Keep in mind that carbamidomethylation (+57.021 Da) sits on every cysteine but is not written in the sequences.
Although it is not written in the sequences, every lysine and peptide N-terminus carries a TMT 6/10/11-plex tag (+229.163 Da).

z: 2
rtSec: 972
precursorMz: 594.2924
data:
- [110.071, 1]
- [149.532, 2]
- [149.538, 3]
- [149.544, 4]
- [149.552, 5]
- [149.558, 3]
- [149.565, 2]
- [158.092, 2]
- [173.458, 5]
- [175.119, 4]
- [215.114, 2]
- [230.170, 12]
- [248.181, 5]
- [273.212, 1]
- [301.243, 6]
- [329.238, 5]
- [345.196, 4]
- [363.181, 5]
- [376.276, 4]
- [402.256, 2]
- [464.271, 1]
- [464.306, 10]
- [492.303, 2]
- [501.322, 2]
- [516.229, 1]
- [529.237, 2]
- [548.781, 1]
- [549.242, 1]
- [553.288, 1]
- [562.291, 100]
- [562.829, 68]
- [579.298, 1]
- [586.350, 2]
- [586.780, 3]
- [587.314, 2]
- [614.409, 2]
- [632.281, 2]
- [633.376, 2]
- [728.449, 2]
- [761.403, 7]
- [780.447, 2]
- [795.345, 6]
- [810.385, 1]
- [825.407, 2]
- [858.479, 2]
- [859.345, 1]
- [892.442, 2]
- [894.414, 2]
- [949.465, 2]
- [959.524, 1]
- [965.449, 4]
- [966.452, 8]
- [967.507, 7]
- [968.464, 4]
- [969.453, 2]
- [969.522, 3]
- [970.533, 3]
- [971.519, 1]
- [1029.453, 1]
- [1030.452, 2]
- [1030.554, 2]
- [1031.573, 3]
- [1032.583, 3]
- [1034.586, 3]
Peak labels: 562.291 precursor-CH4SO^2, 230.170 tag ion, 464.306 a2, 761.403 b5-CH4SO, 301.243 a1, 795.345 y7-CH4SO, 329.238 b1, 363.181 y3, 175.119 y1, 215.114 y2-NH3, 825.407 b5, 892.442 b6-CH4SO, 158.092 y1-NH3, 632.281 y6-CH4SO, 492.303 b2, 949.465 b7-CH4SO, 549.242 y5, 859.345 y7
What it could be: {"VYM(+15.99)GEMGR": "high"}
Formula: C47[13C]4H83N12[15N]O15S2
Calculated monoisotopic mass: 1186.5678 Da
Error: +2.1 ppm
Matched intensity: 48%
Cleavages seen: 5 of 7
Observed mass: 1186.570 Da
Stretches of unproven order: G4-E5, M6-G7
Likely co-fragmented peptide: TAVINAASGR/2 at m/z 594.85, with 402.256 b2, 501.322 b3, 614.409 b4, 728.449 b5, 858.479 y9

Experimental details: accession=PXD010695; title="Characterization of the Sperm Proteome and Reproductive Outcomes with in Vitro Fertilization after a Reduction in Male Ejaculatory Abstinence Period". Origin (species): Homo sapiens. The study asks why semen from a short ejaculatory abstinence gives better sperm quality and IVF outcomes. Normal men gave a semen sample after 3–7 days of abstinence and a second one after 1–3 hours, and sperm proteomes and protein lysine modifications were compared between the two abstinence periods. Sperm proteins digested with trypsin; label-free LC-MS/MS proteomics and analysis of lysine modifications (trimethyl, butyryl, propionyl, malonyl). Recorded for this sample: material: sperm from semen; clinical group: normal. enzyme=trypsin. Peptides were fragmented with HCD and the spectra were recorded on Orbitrap Fusion.